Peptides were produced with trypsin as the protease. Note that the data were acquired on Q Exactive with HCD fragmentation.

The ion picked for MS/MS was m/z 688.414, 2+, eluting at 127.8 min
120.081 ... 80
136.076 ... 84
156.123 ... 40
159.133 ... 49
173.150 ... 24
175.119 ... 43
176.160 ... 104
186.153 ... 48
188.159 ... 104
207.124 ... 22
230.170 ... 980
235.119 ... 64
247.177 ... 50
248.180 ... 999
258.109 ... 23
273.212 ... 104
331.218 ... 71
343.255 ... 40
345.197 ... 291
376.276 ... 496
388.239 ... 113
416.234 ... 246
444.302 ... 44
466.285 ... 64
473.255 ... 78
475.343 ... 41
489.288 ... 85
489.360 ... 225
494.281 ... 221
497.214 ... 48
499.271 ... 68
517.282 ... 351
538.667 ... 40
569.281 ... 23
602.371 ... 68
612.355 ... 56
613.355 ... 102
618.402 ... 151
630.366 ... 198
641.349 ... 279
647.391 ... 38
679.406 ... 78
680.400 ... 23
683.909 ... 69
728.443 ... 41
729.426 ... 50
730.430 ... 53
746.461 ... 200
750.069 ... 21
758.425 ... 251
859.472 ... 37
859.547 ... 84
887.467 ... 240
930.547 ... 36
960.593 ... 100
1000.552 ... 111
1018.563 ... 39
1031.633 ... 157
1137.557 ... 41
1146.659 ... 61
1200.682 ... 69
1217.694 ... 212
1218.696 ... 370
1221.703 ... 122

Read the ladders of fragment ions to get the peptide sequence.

Neutral precursor mass: 1374.813 Da, from m/z 688.414 at charge 2+.

From the C-terminus, the y series, with water plus one proton (19.018) as its origin:
y1 376.276: +357.258 = K(+229.16)
y2 489.360: +113.084 = L/I
y3 618.402: +129.042 = E
y4 746.461: +128.059 = Q
y5 859.547: +113.086 = L/I
y6 960.593: +101.046 = T
y7 1031.633: +71.040 = A
From the final y ion to the full peptide (MH+): 344.19 = D with the terminal +229.16

The b series is read from the N-terminus and starts from a proton (1.007):
b1 345.197: +344.190 = D with the terminal +229.16
b2 416.234: +71.037 = A
b3 517.282: +101.048 = T
b4 630.366: +113.084 = L/I
b5 758.425: +128.059 = Q
b6 887.467: +129.042 = E
b7 1000.552: +113.085 = L/I
From the end of the b ladder to the whole peptide (MH+, less water): 357.26 = K(+229.16)

The peptide assignment is (tmt)-DATIQELK(tmt), for which the calculated mass is 1374.812 Da. The steps do not tell L from I, so the letters chosen there are not shown by the ladders.

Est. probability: 0.99
Ion assignments:
230.170,whole tag
376.276,y1
517.282,b3
345.197,b1
758.425,b5
416.234,b2
887.467,b6
489.360,y2
746.461,y4
630.366,b4
1031.633,y7
618.402,y3
388.239,a2
1000.552,b7
960.593,y6
489.288,a3
859.547,y5
679.406,p-H2O^2
602.371,a4
499.271,b3-H2O
612.355,b4-H2O
730.430,a5
728.443,y4-H2O
859.472,a6
258.109,internal QE